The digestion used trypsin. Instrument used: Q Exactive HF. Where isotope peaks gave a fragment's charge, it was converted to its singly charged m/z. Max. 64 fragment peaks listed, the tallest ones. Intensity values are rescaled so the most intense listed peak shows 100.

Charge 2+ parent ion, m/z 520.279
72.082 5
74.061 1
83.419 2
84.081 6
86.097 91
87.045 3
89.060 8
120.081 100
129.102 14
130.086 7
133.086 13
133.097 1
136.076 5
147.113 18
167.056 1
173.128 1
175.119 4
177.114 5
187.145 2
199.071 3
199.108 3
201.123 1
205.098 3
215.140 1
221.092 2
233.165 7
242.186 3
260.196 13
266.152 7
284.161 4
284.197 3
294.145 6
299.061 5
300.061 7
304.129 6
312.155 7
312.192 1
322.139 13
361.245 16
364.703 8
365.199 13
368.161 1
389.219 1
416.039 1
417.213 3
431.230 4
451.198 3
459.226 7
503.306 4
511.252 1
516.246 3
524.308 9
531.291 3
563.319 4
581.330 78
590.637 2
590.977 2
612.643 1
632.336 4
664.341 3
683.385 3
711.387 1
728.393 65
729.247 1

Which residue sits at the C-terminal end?
Lysine [K].

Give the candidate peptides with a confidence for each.
[Gln->pyro-Glu]-QSLFGYTLK (good)

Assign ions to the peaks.
74.061 is immonium T; 84.081 is immonium K-17; 86.097 is immonium L/I; 120.081 is immonium F; 129.102 is y1-18; 130.086 is y1-17; 136.076 is immonium Y; 147.113 is y1; 173.128 is int(SL-28); 187.145 is int(TL-28); 199.071 is b2; 201.123 is int(SL); 205.098 is int(FG); 215.140 is int(TL); 221.092 is int(GY); 242.186 is y2-18; 260.196 is y2; 284.161 is a3; 294.145 is b3-18; 304.129 is int(GYT-18); 312.155 is b3; 322.139 is int(GYT); 361.245 is y3; 364.703 is y6^2; 368.161 is int(FGY); 431.230 is a4; 459.226 is b4; 516.246 is b5; 524.308 is y4; 563.319 is y5-18; 581.330 is y5; 728.393 is y6

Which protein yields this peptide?
Aldehyde dehydrogenase family 2 member C4 (ALDH2C4, Q56YU0), residues 148 to 156 (other genes whose proteins hold it: 1).

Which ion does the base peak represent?
The ion observed at m/z 120.081 is immonium F. It represents the immonium ion of phenylalanine.

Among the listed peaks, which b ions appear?
b2, b3, b4 and b5.